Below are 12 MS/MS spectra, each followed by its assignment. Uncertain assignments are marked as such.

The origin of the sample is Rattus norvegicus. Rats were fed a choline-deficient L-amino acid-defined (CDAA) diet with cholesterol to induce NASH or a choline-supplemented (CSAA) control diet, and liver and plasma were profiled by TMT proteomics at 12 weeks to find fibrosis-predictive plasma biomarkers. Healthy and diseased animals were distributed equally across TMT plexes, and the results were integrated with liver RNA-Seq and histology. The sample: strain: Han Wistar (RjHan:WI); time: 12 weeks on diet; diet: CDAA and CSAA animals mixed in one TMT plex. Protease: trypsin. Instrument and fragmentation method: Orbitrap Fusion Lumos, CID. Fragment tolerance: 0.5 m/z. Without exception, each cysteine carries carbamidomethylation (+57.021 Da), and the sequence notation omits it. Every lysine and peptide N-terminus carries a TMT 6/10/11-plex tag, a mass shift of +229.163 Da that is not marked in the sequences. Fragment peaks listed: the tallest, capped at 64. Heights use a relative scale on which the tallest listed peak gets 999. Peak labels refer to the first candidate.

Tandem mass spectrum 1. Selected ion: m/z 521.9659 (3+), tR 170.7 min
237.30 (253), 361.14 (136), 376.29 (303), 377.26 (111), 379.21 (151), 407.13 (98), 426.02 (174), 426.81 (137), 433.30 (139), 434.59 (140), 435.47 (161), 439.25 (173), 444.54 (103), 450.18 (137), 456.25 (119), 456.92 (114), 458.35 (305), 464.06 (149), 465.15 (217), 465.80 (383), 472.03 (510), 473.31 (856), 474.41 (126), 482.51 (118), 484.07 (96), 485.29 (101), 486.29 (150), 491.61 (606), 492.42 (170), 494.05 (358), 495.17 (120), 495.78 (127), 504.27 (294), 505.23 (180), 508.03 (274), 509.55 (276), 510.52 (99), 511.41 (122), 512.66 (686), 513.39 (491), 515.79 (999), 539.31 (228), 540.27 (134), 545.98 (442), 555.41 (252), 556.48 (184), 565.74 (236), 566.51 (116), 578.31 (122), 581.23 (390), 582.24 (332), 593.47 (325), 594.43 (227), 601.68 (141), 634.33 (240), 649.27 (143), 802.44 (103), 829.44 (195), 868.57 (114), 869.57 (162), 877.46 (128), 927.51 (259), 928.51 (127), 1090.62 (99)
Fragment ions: no ion series assigned
ID: no reliable match

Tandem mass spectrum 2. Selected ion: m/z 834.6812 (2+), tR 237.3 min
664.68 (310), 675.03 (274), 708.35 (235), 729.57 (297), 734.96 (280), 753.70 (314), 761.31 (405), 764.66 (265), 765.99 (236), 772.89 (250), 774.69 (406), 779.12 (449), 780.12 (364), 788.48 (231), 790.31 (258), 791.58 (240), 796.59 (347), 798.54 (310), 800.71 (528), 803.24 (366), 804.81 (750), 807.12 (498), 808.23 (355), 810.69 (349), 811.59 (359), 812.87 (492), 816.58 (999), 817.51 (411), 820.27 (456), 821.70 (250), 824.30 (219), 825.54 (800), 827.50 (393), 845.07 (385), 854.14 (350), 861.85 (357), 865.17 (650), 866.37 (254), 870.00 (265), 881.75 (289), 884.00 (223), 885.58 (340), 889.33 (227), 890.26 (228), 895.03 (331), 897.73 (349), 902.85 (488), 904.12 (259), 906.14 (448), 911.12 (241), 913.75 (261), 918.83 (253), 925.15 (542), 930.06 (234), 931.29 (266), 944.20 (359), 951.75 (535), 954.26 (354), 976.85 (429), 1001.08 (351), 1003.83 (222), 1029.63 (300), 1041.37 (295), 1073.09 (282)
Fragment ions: no ion series assigned
ID: unknown

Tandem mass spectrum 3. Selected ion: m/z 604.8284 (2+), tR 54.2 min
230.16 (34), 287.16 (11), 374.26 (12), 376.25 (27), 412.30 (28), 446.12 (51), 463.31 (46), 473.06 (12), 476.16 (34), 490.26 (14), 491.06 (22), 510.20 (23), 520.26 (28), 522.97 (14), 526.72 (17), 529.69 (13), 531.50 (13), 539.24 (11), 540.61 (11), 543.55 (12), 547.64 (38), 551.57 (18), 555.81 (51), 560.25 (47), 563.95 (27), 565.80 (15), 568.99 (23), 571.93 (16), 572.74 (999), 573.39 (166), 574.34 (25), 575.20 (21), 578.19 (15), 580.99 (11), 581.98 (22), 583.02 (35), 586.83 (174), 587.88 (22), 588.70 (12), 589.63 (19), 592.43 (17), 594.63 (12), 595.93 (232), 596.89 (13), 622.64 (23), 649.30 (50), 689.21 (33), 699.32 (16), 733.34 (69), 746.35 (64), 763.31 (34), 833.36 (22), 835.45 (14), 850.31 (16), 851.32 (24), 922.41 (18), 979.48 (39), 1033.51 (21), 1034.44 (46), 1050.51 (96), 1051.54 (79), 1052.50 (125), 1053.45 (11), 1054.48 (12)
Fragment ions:
| m/z | ion |
|---|---|
| 376.25 | y1 |
| 463.31 | y2 |
| 649.30 | y4 |
| 560.25 | b4 |
| 746.35 | b6 |
| 833.36 | b7 |
| 595.93 | parent-H2O^2 |
ID: GSGEGESK
Est. probability: 85%
Monoisotopic mass: 1207.6450 Da
Precursor error: -2.3 ppm
Matched intensity: 15%
Species: Rattus norvegicus
Order not shown by the fragments: G1-E4, G5-E6

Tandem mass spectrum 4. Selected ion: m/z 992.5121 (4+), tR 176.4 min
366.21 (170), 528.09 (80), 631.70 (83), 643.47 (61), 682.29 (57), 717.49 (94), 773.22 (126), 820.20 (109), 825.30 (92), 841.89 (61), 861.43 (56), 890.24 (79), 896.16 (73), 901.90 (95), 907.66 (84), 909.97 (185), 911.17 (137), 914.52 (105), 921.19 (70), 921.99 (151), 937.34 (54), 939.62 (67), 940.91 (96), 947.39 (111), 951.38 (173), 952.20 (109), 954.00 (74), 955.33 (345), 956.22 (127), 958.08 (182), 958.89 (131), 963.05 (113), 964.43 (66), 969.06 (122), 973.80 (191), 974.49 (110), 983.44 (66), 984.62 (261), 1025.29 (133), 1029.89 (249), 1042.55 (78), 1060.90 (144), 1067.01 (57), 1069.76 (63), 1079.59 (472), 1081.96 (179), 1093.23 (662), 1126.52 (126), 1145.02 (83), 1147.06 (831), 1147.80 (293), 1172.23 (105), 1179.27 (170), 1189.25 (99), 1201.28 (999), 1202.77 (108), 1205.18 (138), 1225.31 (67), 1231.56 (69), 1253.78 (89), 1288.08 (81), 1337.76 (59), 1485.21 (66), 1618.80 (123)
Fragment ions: no ion series assigned
ID: none found

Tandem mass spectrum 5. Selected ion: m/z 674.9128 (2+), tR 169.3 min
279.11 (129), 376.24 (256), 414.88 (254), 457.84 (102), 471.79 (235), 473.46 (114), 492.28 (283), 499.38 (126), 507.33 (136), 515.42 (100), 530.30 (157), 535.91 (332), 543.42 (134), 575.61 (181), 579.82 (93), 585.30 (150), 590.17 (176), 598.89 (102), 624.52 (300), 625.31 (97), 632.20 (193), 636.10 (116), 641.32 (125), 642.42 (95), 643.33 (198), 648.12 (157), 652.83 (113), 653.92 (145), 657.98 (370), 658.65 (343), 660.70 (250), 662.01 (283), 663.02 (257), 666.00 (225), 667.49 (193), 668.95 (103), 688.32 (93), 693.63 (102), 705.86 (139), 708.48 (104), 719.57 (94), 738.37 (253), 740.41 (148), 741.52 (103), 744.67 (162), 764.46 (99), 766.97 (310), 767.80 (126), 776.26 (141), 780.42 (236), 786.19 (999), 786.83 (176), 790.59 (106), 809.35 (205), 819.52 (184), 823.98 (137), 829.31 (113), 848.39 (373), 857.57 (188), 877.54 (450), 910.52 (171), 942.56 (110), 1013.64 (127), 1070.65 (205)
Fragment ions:
| m/z | ion |
|---|---|
| 376.24 | y1 |
| 473.46 | y2 |
| 530.30 | y3 |
| 643.33 | y4 |
| 857.57 | y6 |
| 492.28 | b2 |
| 819.52 | b5 |
| 688.32 | b4-H2O |
| 666.00 | parent-H2O^2 |
ID: FDITIGPK
Est. probability: 85%
Monoisotopic mass: 1347.8168 Da
Precursor error: -4.2 ppm
Matched intensity: 14%
Species: Rattus norvegicus
Order not shown by the fragments: F1-D2, I3-T4

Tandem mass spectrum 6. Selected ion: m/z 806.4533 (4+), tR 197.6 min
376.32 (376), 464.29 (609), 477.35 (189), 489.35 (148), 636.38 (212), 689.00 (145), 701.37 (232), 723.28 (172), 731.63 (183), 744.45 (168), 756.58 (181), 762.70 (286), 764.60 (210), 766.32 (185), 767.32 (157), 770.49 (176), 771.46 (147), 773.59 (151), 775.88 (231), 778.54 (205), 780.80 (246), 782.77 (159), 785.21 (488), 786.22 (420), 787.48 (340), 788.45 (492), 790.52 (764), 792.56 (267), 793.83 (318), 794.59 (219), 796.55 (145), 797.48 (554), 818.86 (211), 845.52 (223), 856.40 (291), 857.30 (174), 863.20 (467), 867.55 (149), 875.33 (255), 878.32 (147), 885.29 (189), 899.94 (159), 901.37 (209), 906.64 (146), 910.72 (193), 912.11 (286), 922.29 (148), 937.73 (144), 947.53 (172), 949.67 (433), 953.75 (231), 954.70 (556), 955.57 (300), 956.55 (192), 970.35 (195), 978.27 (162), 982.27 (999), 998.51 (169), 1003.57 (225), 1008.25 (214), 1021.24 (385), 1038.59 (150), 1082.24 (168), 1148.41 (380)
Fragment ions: no ion series assigned
ID: no confident match

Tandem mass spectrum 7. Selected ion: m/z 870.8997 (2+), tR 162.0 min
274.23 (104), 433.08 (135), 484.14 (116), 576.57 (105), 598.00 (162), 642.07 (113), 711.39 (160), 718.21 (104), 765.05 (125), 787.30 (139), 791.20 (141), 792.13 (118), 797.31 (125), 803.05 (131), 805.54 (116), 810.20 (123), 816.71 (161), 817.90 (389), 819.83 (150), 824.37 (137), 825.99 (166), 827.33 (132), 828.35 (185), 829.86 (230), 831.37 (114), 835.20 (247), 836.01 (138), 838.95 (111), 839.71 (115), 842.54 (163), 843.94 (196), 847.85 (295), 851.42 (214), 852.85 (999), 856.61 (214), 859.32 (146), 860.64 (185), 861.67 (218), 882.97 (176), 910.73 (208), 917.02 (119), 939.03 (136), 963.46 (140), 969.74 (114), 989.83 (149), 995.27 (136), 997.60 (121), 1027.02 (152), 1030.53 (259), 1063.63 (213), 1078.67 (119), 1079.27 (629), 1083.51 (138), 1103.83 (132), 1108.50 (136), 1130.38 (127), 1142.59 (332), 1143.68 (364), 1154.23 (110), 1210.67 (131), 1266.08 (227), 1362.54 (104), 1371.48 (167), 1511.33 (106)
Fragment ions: no ion series assigned
ID: not identified

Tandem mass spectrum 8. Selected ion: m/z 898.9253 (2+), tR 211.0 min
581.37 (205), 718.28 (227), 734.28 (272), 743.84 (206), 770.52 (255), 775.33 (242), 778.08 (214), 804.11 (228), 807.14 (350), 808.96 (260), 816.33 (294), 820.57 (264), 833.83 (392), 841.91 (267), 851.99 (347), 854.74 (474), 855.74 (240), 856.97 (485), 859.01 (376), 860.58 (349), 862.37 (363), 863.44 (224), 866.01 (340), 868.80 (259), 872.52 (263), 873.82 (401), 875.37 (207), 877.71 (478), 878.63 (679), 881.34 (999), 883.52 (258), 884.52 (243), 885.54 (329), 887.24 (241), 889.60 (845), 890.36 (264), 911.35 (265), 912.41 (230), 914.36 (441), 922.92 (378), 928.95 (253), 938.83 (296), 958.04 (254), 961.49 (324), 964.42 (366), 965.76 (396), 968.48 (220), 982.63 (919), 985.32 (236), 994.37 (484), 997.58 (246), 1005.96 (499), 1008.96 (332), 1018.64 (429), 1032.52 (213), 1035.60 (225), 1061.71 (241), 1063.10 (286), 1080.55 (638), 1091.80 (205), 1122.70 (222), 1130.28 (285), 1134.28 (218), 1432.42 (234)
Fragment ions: no ion series assigned
ID: no peptide assigned

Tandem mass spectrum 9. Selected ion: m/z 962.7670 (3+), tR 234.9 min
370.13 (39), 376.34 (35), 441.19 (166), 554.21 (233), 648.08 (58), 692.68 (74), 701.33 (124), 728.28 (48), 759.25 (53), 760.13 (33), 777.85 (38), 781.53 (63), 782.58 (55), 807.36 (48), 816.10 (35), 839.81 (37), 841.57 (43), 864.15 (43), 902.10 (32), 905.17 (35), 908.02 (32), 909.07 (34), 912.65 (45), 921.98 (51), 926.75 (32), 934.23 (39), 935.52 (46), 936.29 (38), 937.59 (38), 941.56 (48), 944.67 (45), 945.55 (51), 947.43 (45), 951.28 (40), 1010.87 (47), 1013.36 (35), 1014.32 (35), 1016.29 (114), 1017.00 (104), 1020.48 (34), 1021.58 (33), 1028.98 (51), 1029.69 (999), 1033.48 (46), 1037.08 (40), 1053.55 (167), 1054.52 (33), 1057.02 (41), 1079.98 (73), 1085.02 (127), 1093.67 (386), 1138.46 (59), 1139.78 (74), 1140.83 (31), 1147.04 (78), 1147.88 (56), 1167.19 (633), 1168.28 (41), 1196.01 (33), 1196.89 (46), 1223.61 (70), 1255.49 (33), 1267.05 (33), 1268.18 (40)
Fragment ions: no ion series assigned
ID: none found

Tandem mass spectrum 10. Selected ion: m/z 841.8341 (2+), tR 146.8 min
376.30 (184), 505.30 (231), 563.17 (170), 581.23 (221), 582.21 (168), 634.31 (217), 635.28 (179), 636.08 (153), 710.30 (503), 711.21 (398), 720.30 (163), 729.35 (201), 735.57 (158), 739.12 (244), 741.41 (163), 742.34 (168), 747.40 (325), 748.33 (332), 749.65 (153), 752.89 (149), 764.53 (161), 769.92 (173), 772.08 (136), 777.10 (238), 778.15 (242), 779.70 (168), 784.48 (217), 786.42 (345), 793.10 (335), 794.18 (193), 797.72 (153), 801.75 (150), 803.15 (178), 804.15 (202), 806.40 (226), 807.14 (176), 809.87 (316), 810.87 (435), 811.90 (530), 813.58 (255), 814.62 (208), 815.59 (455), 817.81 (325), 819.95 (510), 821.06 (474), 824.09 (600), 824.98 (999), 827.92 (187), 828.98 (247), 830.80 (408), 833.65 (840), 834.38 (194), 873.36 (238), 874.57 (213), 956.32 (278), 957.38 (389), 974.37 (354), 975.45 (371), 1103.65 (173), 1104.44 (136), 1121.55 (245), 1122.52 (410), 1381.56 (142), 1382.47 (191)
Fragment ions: no ion series assigned
ID: no peptide assigned

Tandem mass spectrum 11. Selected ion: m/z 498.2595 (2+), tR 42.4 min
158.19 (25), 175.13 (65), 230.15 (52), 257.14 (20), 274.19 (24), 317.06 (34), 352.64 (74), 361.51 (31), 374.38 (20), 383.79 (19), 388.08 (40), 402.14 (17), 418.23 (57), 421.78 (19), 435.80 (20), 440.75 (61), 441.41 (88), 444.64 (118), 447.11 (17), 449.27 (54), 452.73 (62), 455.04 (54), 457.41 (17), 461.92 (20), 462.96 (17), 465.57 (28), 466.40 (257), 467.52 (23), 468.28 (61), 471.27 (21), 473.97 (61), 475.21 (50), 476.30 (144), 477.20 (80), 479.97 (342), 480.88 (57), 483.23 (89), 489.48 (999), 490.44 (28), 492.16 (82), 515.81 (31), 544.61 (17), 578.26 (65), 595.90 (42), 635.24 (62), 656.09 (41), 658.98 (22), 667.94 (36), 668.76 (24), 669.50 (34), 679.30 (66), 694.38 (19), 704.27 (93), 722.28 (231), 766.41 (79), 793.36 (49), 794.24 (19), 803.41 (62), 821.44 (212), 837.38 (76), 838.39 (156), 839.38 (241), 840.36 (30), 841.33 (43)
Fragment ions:
| m/z | ion |
|---|---|
| 175.13 | y1 |
| 274.19 | y2 |
| 679.30 | y6 |
| 635.24 | b4 |
| 722.28 | b5 |
| 821.44 | b6 |
| 257.14 | y2-NH3 |
| 704.27 | b5-H2O |
| 803.41 | b6-H2O |
| 793.36 | a6 |
| 489.48 | parent-H2O^2 |
ID: STCGSVR
Est. probability: 75%

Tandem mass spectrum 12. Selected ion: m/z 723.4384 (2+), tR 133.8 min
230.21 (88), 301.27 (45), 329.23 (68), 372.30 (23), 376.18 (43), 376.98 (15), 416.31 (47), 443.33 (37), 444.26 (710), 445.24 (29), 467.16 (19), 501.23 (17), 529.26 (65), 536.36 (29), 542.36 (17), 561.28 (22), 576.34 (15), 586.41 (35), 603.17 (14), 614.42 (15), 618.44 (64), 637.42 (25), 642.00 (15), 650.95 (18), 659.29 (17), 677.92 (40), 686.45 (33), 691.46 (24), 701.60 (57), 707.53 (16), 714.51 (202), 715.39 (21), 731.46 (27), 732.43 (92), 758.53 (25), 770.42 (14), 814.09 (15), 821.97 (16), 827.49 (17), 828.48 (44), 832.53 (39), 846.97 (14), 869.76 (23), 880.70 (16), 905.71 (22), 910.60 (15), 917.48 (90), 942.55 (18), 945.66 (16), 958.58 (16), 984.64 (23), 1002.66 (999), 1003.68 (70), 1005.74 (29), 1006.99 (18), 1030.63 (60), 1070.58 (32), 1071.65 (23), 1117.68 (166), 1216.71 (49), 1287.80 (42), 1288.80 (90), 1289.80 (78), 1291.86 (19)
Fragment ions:
| m/z | ion |
|---|---|
| 376.18 | y1 |
| 618.44 | y3 |
| 731.46 | y4 |
| 1030.63 | y7 |
| 416.31 | b2 |
| 828.48 | b6 |
| 942.55 | b7 |
| 1070.58 | b8 |
| 714.51 | parent-H2O^2 |
| 376.98 | y1 13C |
| 1071.65 | b8 13C |
ID: SVEAVLNQK
Est. probability: 50%
Other contenders: VSEAVLNQK (prob. 5%); VNNTAVIEK (prob. 5%)